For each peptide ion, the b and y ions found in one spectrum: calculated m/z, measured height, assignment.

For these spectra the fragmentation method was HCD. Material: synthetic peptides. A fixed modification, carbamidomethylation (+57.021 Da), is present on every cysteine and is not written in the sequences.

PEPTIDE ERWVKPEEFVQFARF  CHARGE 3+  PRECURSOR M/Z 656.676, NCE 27
#1 166.086 | 44 y1
#2 393.224 | 13 y3
#3 398.727 | 14 b6++
#4 463.248 | 16 b7++
#5 527.769 | 38 b8++
#6 540.293 | 33 y4
#7 571.299 | 38 b4
#8 635.317 | 69 y10++
#9 650.838 | 30 b10++
#10 668.352 | 100 y5
#11 699.394 | 69 b5
#12 767.420 | 50 y6
#13 914.488 | 43 y7
#14 1043.531 | 30 y8
#15 1172.573 | 13 y9

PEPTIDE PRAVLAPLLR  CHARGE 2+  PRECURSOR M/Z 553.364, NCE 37
#1 175.119 | 100 y1
#2 254.161 | 27 b2
#3 288.203 | 7 y2
#4 304.698 | 4 b6++
#5 325.198 | 3 b3
#6 353.224 | 16 b7++
#7 401.287 | 3 y3
#8 498.340 | 13 y4
#9 504.837 | 14 y9++
#10 537.351 | 8 b5
#11 569.377 | 23 y5
#12 608.388 | 48 b6
#13 682.461 | 31 y6
#14 781.529 | 24 y7
#15 818.525 | 36 b8
#16 852.567 | 75 y8
#17 931.609 | 18 b9

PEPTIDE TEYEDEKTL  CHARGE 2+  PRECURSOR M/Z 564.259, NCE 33
#1 132.102 | 8 y1
#2 231.098 | 100 b2
#3 233.150 | 14 y2
#4 361.245 | 22 y3
#5 394.161 | 7 b3
#6 448.188 | 2 b7++
#7 449.214 | 4 y7++
#8 490.287 | 13 y4
#9 523.203 | 2 b4
#10 605.314 | 21 y5
#11 638.230 | 3 b5
#12 734.357 | 22 y6
#13 895.368 | 3 b7
#14 897.420 | 53 y7
#15 996.416 | 3 b8
#16 1026.463 | 3 y8

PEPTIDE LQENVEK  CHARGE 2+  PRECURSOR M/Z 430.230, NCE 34
#1 147.113 | 45 y1
#2 242.150 | 31 b2
#3 276.155 | 47 y2
#4 371.193 | 3 b3
#5 375.224 | 27 y3
#6 489.267 | 37 y4
#7 618.309 | 100 y5
#8 746.368 | 74 y6

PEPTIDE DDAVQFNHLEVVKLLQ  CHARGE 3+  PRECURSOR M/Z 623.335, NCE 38
#1 147.076 | 37 y1
#2 231.061 | 100 b2
#3 260.160 | 24 y2
#4 302.098 | 64 b3
#5 373.245 | 2 y3
#6 401.167 | 4 b4
#7 464.201 | 1 b8++
#8 501.340 | 11 y4
#9 529.225 | 1 b5
#10 539.835 | 5 y9++
#11 600.408 | 4 y5
#12 670.390 | 2 y11++
#13 699.476 | 2 y6
#14 734.420 | 1 y12++
#15 783.954 | 1 y13++
#16 828.519 | 4 y7
#17 941.603 | 2 y8
#18 1192.705 | 1 y10

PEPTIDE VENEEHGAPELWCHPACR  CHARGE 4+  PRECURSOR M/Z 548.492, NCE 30
#1 175.119 | 6 y1
#2 229.118 | 36 b2
#3 252.123 | 6 y4++
#4 320.653 | 12 y5++
#5 335.150 | 3 y2
#6 343.161 | 1 b3
#7 369.656 | 1 b6++
#8 398.167 | 1 b7++
#9 400.668 | 10 y6++
#10 406.187 | 4 y3
#11 433.686 | 3 b8++
#12 442.534 | 10 y10+++
#13 493.708 | 12 y7++
#14 503.239 | 92 y4
#15 530.907 | 17 y13+++
#16 546.733 | 1 b10++
#17 550.250 | 15 y8++
#18 573.921 | 8 y14+++
#19 603.275 | 1 b11++
#20 614.771 | 6 y9++
#21 616.935 | 8 y15+++
#22 640.298 | 34 y5
#23 654.949 | 100 y16+++
#24 663.298 | 51 y10++
#25 697.964 | 95 y17+++
#26 698.816 | 7 y11++
#27 727.327 | 34 y12++
#28 795.327 | 5 b7
#29 795.856 | 27 y13++
#30 800.329 | 25 y6
#31 860.378 | 4 y14++
#32 866.364 | 6 b8
#33 924.899 | 1 y15++
#34 986.408 | 11 y7
#35 1092.459 | 1 b10
#36 1099.492 | 3 y8
#37 1325.588 | 3 y10

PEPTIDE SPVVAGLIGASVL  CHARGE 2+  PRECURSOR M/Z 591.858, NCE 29
#1 132.102 | 41 y1
#2 185.092 | 7 b2
#3 231.170 | 37 y2
#4 284.160 | 18 b3
#5 318.202 | 5 y3
#6 383.229 | 19 b4
#7 446.261 | 5 y5
#8 454.266 | 22 b5
#9 511.287 | 12 b6
#10 559.345 | 8 y6
#11 624.372 | 83 b7
#12 737.456 | 100 b8
#13 794.477 | 43 b9
#14 865.514 | 35 b10
#15 952.546 | 32 b11

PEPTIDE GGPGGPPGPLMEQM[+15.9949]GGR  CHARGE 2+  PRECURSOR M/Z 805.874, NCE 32
#1 175.119 | 13 y1
#2 212.103 | 9 b3
#3 326.146 | 21 b5
#4 423.199 | 15 b6
#5 520.251 | 5 b7
#6 594.779 | 16 y11++
#7 643.305 | 100 y12++
#8 671.816 | 10 y13++
#9 693.298 | 6 y6
#10 748.853 | 13 y15++
#11 777.364 | 5 y16++
#12 824.339 | 6 y7
#13 1034.476 | 20 y9
#14 1091.497 | 12 y10
#15 1188.550 | 33 y11
#16 1285.603 | 12 y12
#17 1342.624 | 8 y13